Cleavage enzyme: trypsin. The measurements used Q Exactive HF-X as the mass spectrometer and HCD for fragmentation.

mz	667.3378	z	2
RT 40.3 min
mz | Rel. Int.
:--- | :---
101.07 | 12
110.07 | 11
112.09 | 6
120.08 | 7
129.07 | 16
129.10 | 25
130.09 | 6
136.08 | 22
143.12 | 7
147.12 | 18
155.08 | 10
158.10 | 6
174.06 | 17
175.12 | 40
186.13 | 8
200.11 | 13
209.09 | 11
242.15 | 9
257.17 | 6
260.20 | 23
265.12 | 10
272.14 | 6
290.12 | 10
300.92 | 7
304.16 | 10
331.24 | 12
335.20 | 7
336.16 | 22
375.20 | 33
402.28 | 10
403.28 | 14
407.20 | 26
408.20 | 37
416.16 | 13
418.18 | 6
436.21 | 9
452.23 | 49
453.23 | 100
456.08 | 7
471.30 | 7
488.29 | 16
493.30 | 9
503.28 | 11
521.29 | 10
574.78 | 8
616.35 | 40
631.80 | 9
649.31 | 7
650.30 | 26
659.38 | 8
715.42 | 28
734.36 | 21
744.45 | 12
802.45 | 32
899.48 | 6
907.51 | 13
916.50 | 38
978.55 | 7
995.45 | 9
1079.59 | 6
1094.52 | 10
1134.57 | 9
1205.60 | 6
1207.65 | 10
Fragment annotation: 175.12 -> y1, 304.16 -> y2, 375.20 -> y3, 488.29 -> y4, 616.35 -> y5, 715.42 -> y6, 802.45 -> y7, 916.50 -> y8, 1134.57 -> y9, 1205.60 -> y10, 129.07 -> b2, 200.11 -> b3, 418.18 -> b4, 158.10 -> y1-NH3, 899.48 -> y8-NH3, 101.07 -> a2, 112.09 -> imm. R-NH3
Proposed sequence: GAAW(diox)NSVQIAER [high, 90%]
Molecular formula: C56H88N18O20; Calculated monoisotopic mass: 1332.6422 Da; Precursor error: +14.1 ppm; Intensity explained: 31%; Cleavages seen: 10 of 11; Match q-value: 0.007; Precursor neutral mass: 1332.661 Da; Order not fixed by the main ion series: G1-A2